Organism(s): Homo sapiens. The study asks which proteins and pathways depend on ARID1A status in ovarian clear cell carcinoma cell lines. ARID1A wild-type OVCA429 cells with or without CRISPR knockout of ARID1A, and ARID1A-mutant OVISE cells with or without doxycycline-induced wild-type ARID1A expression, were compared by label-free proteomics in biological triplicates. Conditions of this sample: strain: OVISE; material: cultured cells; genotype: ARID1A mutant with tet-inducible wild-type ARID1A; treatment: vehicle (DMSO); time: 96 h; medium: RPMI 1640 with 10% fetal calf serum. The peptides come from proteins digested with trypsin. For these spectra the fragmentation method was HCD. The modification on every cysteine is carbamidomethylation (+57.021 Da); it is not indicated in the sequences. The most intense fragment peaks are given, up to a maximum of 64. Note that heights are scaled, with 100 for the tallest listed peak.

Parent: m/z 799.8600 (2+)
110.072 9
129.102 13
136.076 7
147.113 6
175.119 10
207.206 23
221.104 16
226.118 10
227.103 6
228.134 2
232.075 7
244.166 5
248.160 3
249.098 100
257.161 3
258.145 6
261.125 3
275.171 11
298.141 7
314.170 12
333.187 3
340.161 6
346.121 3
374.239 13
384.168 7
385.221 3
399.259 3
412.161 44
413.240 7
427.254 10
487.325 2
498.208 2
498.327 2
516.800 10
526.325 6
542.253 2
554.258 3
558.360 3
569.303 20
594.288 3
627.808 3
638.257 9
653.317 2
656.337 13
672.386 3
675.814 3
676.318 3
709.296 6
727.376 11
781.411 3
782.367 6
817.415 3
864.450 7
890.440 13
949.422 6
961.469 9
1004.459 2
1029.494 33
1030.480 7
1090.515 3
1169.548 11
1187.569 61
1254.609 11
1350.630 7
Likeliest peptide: (-17.03)-QHYPEAYASPSHTK
ID confidence: 0.99
Formula: C72H99N19O23; Intensity explained: 62%; Bonds covered: 11 of 13; Order taken from the database: Q1-H2, P10-S11
Explained peaks: y1 147.11 | y2 248.16 | y3 385.22 | y5 569.30 | y6 656.34 | y7 727.38 | y8 890.44 | y9 961.47 | y10 1090.52 | y11 1187.57 | y11++ 594.29 | y12 1350.63 | y12++ 675.81 | b2 249.10 | b3 412.16 | b5 638.26 | b6 709.30 | y1-H2O 129.10 | y11-H2O 1169.55 | b2-NH3 232.08 | a2 221.10 | a3 384.17 | PE internal 227.10 | YP internal 261.13 | PEA internal 298.14 | imm(H) 110.07 | imm(Y) 136.08 | y12++ M+1 676.32